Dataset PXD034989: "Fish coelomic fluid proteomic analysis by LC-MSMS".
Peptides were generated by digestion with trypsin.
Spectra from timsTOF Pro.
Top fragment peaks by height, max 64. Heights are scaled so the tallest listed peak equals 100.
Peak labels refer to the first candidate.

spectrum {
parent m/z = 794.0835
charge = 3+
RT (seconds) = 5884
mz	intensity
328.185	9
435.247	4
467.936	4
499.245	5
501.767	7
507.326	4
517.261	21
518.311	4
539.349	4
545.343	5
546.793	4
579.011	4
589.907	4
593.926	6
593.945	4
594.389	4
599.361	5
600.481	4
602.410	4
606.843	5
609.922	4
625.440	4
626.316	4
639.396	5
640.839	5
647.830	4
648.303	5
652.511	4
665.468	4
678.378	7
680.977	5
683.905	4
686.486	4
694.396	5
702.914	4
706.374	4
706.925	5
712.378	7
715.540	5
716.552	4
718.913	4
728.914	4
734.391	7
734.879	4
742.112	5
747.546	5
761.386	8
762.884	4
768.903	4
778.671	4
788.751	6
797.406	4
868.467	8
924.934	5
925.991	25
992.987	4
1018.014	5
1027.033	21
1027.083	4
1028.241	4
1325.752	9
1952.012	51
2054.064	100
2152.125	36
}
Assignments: y5 (517.26); y6 +M (648.30); y7 +L (761.39); y17++ (925.99); y18 +T (1952.01); y19++ +T (1027.03); y20 +V (2152.13); b3 +DIV (328.19); y5-H2O (499.25); b6-H2O (626.32)
Candidates, best first: {"DIVTTNGVIHLIDEVLMPDSAK": "high"}
Modified residues: none
Molecular formula: C104H174N26O35S
Calculated monoisotopic mass: 2379.2356 Da
Precursor mass error: -2.9 ppm
Bonds covered: 7 of 21
Observed mass: 2379.229 Da